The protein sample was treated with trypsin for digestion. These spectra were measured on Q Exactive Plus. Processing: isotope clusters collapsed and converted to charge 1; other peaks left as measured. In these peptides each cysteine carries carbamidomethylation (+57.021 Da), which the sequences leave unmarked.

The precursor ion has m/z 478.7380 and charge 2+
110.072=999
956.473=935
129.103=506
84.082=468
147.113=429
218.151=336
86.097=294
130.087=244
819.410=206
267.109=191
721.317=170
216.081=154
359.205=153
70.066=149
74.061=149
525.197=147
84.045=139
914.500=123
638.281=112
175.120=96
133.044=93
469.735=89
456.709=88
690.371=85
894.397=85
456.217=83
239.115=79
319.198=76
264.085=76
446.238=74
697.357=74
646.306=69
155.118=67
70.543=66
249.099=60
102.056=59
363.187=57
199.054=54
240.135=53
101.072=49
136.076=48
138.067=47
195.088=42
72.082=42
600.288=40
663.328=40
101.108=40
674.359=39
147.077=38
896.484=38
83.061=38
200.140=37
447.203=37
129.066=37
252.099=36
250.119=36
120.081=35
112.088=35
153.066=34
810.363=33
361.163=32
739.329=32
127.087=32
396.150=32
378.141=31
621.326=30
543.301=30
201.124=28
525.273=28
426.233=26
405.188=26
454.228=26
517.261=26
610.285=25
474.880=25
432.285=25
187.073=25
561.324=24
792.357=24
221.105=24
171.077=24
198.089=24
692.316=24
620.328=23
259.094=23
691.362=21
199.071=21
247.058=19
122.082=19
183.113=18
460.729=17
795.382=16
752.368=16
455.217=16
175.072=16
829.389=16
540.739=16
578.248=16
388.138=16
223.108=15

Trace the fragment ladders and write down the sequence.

The precursor at m/z 478.7380, charge 2+, has a neutral mass of 955.461 Da.

y series (read from the C-terminus; start 19.018, water plus a proton):
y1 147.113: +128.095 = K
y2 218.151: +71.038 = A
y3 319.198: +101.047 = T
y4 432.285: +113.087 = L/I
y5 561.324: +129.039 = E
y6 690.371: +129.047 = E
y7 819.410: +129.039 = E
Last y ion to whole peptide (MH+): 137.06 = H

The b ladder begins at 1.007 (a proton) and is read from the N-terminus:
b2 267.109: +266.102 = a mass that would fit E + H
b3 396.150: +129.041 = E
b4 525.197: +129.047 = E
b5 638.281: +113.084 = L/I
b6 739.329: +101.048 = T
b7 810.363: +71.034 = A
Delta mass, final b ion to full peptide (MH+ minus water): 128.10 = K

The match is the peptide HEEELTAK. Its calculated mass is 955.461 Da. Note that the steps do not separate L from I.

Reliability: firm, 99%
Peak annotations: imm. H (110.072) | prec (956.473) | y1-H2O (129.103) | imm. K-NH3 (84.082) | y1 (147.113) | y2 (218.151) | imm. L/I (86.097) | y1-NH3 (130.087) | y7 (819.410) | b2 (267.109) | b6-H2O (721.317) | imm. T (74.061) | b4 (525.197) | imm. E-H2O (84.045) | b5 (638.281) | prec-H2O++ (469.735) | y6 (690.371) | a2 (239.115) | y3 (319.198) | b2-H2O (249.099) | imm. E (102.056) | imm. K (101.108) | y2-H2O (200.140) | b7 (810.363) | b6-H2O++ (361.163) | b6 (739.329) | b3 (396.150) | b3-H2O (378.141) | y2-NH3 (201.124) | a5 (610.285) | y4 (432.285) | y5 (561.324) | b7-H2O (792.357) | EE internal (259.094) | EEE internal (388.138)